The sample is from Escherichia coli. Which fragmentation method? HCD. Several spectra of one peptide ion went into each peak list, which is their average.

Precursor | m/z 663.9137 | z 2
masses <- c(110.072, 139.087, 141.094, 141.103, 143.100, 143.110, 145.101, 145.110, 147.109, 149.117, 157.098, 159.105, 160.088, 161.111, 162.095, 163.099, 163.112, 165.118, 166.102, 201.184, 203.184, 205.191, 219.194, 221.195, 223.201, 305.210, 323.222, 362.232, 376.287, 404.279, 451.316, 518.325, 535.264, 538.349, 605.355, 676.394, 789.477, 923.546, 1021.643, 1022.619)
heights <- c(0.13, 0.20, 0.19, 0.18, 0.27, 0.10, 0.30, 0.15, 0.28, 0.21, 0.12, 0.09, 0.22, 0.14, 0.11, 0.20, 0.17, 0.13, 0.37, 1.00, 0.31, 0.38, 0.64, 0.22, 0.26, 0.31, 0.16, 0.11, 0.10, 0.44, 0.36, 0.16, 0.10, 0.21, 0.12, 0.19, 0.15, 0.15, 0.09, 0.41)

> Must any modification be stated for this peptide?
Yes. What should be reported: an iTRAQ 8-plex tag on the N-terminus and an iTRAQ 8-plex tag on K7.

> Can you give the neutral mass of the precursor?
1325.813 Da, found by subtracting 1.00728 from the m/z and multiplying the difference by 2.

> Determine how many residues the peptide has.
Number of residues: 7.

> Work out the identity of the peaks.
451.316	y1
538.349	y2
923.546	y6
404.279	b1
518.325	b2
605.355	b3
676.394	b4
789.477	b5
376.287	a1
305.210	tag ion

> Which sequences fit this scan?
{"[iTRAQ8plex]-VNSALSK[iTRAQ8plex]": "99%"}

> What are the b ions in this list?
b1, b2, b3, b4 and b5.

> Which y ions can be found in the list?
y1, y2 and y6.

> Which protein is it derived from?
Outer membrane lipoprotein DolP (dolP, P64596), residues 54 to 60.